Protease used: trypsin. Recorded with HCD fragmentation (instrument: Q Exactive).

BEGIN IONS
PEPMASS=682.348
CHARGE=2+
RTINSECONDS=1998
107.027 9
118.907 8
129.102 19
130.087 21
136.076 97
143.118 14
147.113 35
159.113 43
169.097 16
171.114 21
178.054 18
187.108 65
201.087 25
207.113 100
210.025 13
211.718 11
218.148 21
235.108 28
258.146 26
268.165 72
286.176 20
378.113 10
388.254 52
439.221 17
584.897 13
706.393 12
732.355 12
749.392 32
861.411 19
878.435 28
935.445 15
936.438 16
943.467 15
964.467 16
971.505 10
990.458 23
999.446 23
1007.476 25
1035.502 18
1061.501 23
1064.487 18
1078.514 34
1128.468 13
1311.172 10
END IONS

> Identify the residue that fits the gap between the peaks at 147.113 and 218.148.
The spacing comes out at 71.035. That corresponds to alanine (A), residue mass 71.037.

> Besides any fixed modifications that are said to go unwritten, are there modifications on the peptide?
Yes, it bears oxidation on M8 and citrullination on R9.

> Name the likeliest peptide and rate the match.
VSVAEEGM(+15.99)R(+0.98)GLAK
Certainty: probable

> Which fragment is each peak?
147.113 is y(1), 218.148 is y(2), 388.254 is y(4), 749.392 is y(7), 878.435 is y(8), 1007.476 is y(9), 1078.514 is y(10), 187.108 is b(2), 286.176 is b(3), 129.102 is y(1)-H2O, 130.087 is y(1)-NH3, 861.411 is y(8)-NH3, 990.458 is y(9)-NH3, 1061.501 is y(10)-NH3, 169.097 is b(2)-H2O, 268.165 is b(3)-H2O, 159.113 is a(2), 143.118 is internal-VA-CO, 171.114 is internal-VA, 201.087 is internal-AE, 258.146 is internal-SVA

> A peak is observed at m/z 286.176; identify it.
mz=286.176; ion=b(3); description=the first 3 residues (VSV), charge 1+

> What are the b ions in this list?
b2 and b3.

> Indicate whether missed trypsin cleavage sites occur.
Missed cleavages: none.

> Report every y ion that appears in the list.
y1, y2, y4, y7, y8, y9 and y10.